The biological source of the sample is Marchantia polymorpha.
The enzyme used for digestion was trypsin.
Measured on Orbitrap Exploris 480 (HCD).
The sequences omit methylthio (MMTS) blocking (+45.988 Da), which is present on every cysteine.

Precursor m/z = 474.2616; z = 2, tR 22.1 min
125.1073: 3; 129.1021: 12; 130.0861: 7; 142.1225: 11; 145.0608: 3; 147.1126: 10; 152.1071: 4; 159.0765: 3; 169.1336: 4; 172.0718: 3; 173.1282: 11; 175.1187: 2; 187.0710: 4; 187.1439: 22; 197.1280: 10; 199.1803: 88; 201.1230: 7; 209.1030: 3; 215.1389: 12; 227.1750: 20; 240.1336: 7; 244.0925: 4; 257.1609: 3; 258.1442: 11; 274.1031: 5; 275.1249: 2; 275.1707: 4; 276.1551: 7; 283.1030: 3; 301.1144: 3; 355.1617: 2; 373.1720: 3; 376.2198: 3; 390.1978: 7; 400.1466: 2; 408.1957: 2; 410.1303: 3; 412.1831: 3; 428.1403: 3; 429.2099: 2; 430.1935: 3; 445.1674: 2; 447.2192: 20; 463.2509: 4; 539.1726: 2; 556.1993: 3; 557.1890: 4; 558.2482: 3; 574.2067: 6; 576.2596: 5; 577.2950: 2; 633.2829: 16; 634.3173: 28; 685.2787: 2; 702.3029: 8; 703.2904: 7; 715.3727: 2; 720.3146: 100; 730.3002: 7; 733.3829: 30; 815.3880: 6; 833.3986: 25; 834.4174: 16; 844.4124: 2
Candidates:
* LTVGNSTQK 99%
Modified residues: none; Formula: C39H70N12O15; Monoisotopic mass: 946.5084 Da; Precursor error: +0.3 ppm; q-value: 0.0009; Residues whose order the peaks leave open: L1-T2
Assignments: 129.1021 = y1-H2O, 130.0861 = y1-NH3, 147.1126 = y1, 187.1439 = a2, 197.1280 = b2-H2O, 215.1389 = b2, 257.1609 = y2-H2O, 258.1442 = y2-NH3, 275.1707 = y2, 376.2198 = y3, 463.2509 = y4, 577.2950 = y5, 634.3173 = y6, 715.3727 = y7-H2O, 733.3829 = y7